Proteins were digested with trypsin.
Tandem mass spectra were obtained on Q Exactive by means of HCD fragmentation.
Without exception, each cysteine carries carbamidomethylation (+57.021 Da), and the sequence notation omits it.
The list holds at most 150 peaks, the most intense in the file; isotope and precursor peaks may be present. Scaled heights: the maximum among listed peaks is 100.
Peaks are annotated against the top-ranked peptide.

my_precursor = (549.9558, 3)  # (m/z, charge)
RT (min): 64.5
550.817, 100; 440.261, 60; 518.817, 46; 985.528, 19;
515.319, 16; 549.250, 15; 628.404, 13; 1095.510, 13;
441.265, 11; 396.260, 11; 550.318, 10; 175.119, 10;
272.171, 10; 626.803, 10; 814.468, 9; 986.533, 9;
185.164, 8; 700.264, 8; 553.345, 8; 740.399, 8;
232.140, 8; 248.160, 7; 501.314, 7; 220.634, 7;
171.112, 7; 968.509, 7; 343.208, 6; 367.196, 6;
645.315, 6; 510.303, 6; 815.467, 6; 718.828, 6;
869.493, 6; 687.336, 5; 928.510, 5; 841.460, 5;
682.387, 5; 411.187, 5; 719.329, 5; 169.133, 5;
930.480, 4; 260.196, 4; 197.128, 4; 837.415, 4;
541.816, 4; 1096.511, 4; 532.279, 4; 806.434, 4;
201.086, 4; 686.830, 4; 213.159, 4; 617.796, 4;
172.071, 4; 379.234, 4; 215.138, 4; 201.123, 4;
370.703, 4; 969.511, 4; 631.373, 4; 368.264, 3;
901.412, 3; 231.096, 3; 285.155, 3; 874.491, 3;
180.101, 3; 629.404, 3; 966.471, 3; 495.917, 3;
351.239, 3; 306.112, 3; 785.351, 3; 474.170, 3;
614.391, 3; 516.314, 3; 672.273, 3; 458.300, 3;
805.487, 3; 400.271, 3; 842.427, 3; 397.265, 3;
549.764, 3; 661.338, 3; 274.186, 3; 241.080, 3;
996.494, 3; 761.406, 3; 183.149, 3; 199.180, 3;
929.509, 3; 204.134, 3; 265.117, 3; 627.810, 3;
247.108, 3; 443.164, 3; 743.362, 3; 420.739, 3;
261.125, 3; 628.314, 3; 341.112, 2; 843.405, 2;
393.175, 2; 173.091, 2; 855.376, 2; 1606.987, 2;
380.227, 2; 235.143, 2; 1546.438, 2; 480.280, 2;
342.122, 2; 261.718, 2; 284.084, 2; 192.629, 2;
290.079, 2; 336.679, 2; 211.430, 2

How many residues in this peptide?
15 amino acid residues.

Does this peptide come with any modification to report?
No modifications to list.

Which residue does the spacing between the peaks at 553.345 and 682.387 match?
The difference is 129.042, which corresponds to glutamate (E), residue mass 129.043.

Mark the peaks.
175.119 (y1 +R), 343.208 (y3 +PA), 440.261 (y4 +P), 220.634 (y4++), 553.345 (y5 +I), 682.387 (y6 +E), 626.803 (y11++), 396.260 (b4), 806.434 (b8), 966.471 (b9 +C), 1095.510 (b10 +E), 617.796 (y11-H2O++), 379.234 (b4-NH3), 368.264 (a4), 411.187 (PPTD internal), 700.264 (PPTDCE internal), 397.265 (b4 iso1), 441.265 (y4 iso1), 1096.511 (b10 iso1)

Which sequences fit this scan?
KAPVPPTDCEIPPAR, probability 0.99